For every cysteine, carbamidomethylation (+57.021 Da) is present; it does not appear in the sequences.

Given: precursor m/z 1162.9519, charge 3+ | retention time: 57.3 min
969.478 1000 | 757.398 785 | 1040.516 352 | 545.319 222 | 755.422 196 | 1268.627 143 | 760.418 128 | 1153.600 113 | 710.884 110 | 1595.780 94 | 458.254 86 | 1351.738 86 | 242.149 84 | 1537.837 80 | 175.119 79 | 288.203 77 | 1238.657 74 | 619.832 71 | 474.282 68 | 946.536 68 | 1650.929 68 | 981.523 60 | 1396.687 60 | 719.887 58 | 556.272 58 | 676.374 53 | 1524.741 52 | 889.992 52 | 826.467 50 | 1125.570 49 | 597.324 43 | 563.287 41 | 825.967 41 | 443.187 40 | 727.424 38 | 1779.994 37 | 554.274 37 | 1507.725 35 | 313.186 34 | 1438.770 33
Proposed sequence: MAVRPSLPESGLLSVLQIAQQDLAPDPDAWLR - firm
Modified residues: none
Chemical formula: C155H252N42O47S
Backbone bonds with an ion: 22 of 31
Measured neutral mass: 3485.834 Da
Stretches of unproven order: M1-R4, P5-L7, P8-E9, S10-G11, P25-D26, P27-D28
Peaks accounted for: y1+ (175.119); int. LQ (242.149); y2+ (288.203); int. QIA (313.186); int. AQQD (443.187); b4+ (458.254); y3+ (474.282); y4+ (545.319); b11++ (563.287); int. PESGLL (597.324); b12++ (619.832); b13++ (676.374); b14-H2O++ (710.884); b14++ (719.887); a7+ (727.424); b7+ (755.422); y6+ (757.398); b15-H2O++ (760.418); b16++ (825.967); b16++ 13C (826.467); b17++ (889.992); b18++ (946.536); y8+ (969.478); b9+ (981.523); y9+ (1040.516); b11+ (1125.570); y10+ (1153.600); b12+ (1238.657); y11+ (1268.627); b13+ (1351.738); y12+ (1396.687); b14+ (1438.770); y13-NH3+ (1507.725); y13+ (1524.741); b15+ (1537.837); y14+ (1595.780); b16+ (1650.929)

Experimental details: This sample is of Homo sapiens origin. Precursor fragmentation: HCD.